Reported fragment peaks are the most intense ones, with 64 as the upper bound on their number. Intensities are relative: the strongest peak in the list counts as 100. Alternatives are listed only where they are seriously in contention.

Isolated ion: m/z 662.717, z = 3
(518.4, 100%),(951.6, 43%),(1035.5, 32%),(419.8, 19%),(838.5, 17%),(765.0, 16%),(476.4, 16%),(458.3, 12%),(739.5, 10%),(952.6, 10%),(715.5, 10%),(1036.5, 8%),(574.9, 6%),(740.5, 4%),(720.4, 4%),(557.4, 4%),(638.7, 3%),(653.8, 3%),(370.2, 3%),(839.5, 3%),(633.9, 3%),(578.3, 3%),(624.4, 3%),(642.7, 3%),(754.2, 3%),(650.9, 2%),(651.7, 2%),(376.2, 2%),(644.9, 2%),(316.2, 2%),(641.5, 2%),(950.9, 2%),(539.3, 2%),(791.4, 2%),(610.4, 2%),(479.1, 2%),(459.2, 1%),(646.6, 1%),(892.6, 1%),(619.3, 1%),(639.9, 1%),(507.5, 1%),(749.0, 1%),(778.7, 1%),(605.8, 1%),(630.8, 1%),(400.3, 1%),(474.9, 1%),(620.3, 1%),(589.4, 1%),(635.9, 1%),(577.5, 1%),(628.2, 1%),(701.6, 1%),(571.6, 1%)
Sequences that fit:
#1 (+229.16)-GIPIEVIPM(+15.99)AYVPVSR | 99%
Calculated mass: 1985.1223 Da
Cleavages seen: 6 of 15
Taxon: Homo sapiens
Residues the ladder does not order: G1-E5, P8-A10, P13-R16
Ions assigned: [(370.2, "b(5) 2+"), (419.8, "b(6) 2+"), (458.3, "y(4)"), (459.2, "y(4) iso1"), (476.4, "b(7) 2+"), (518.4, "y(9) 2+"), (557.4, "y(5)"), (574.9, "y(10) 2+"), (624.4, "y(11) 2+"), (633.9, "b(10) 2+"), (715.5, "b(11) 2+"), (720.4, "y(6)"), (739.5, "b(5)"), (740.5, "b(5) iso1"), (765.0, "b(12) 2+"), (838.5, "b(6)"), (839.5, "b(6) iso1"), (951.6, "b(7)"), (952.6, "b(7) iso1"), (1035.5, "y(9)"), (1036.5, "y(9) iso1")]

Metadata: organism=Homo sapiens. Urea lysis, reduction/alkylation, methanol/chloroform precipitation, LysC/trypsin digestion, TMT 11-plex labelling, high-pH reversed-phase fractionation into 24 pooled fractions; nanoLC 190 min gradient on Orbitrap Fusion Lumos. Conditions of this sample: run type: fraction series; strain: Jurkat; material: cells; health: T-cell acute lymphoblastic leukemia cell line; time: 4 hours; tmt channels: vehicle (DMSO) x3, ALV1 1 µM, ALV2 1 µM; fraction: 2. Protease for the digest: trypsin. Acquired on Orbitrap Fusion Lumos with CID. Fragment masses are of low resolution, good to about 0.5 m/z.